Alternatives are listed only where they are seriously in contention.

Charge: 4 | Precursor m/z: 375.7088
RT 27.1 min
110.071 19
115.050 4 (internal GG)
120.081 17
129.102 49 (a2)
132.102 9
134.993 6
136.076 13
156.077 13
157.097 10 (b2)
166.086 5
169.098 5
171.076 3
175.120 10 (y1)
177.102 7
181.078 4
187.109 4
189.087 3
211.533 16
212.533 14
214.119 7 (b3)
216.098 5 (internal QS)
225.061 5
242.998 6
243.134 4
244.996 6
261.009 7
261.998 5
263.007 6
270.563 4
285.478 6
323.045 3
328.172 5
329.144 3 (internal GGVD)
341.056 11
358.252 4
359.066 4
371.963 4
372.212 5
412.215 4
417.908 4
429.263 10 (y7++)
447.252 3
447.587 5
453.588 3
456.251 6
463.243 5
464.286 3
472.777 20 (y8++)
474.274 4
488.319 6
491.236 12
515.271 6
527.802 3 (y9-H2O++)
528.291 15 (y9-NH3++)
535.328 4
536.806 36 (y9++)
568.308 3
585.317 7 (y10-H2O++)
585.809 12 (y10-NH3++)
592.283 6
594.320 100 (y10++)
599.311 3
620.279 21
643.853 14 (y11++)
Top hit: VGGVDQSPRGMKIR
Assignment confidence: firm, 99%
Mods: none; Chemical formula: C62H110N22O19S; Backbone bonds with an ion: 7 of 13; Source protein: DNA replication licensing factor MCM7 (MCM7, P33993); Location: 359-372; Organism: Homo sapiens; Stretches of unproven order: V1-G2, P8-I13

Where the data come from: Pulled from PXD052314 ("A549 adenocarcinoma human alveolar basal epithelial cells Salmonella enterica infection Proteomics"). Organisms in this study: Escherichia coli and Homo sapiens. Sample details: strain: A549; material: cells. Keep in mind that nobody digested this sample with a protease before measuring it. The instrument in this experiment was Orbitrap Exploris 480; ions were fragmented by HCD.